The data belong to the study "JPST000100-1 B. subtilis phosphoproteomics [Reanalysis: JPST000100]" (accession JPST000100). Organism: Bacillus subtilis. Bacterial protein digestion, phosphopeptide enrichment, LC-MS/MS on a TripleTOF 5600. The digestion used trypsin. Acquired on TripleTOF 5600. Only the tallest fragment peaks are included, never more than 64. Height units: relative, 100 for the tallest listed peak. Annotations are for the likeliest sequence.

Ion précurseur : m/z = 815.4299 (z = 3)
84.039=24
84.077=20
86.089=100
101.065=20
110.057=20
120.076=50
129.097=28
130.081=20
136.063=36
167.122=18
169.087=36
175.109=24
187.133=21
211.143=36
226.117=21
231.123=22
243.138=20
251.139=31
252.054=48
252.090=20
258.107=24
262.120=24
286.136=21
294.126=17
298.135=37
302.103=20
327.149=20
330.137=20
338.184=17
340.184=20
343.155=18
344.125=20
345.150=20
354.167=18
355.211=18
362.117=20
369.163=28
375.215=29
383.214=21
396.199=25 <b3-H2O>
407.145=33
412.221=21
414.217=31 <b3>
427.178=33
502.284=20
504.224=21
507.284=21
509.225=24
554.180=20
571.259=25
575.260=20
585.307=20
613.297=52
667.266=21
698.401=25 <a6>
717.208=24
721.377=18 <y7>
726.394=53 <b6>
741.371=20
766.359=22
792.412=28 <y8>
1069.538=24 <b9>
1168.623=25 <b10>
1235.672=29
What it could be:
* HIYAQIIDDVNGVTLASASTLDK 0.90
PTMs: none; Calculated monoisotopic mass: 2443.2595 Da; Mass error: +3.4 ppm; Backbone bonds with an ion: 6 of 22; Species: Bacillus subtilis